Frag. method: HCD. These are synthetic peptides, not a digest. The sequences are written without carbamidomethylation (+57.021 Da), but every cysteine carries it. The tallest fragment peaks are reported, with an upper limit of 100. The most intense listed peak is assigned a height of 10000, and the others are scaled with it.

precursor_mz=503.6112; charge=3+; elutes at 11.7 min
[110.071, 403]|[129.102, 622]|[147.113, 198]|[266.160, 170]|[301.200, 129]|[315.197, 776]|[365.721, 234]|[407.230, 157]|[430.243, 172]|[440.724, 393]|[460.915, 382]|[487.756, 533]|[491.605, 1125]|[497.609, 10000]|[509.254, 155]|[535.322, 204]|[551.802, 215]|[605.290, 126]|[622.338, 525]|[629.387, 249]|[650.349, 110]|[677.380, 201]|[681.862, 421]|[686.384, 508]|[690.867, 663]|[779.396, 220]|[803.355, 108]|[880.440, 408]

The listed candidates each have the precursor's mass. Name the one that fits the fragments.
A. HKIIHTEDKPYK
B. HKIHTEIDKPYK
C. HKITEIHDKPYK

Candidate A. Looking at matched b and y ions, we get 18 for A, 11 for B and 11 for C.

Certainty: confident
Marked peaks: 147.113: y1+ | 407.230: y3+ | 535.322: y4+ | 650.349: y5+ | 779.396: y6+ | 880.440: y7+ | 440.724: y7++ | 509.254: y8++ | 622.338: y10++ | 686.384: y11++ | 266.160: b2+ | 629.387: b5+ | 315.197: b5++ | 365.721: b6++ | 430.243: b7++ | 487.756: b8++ | 551.802: b9++ | 681.862: b11++ | 129.102: y1-H2O+ | 677.380: y11-H2O++ | 497.609: parent-H2O+++ | 110.071: immonium H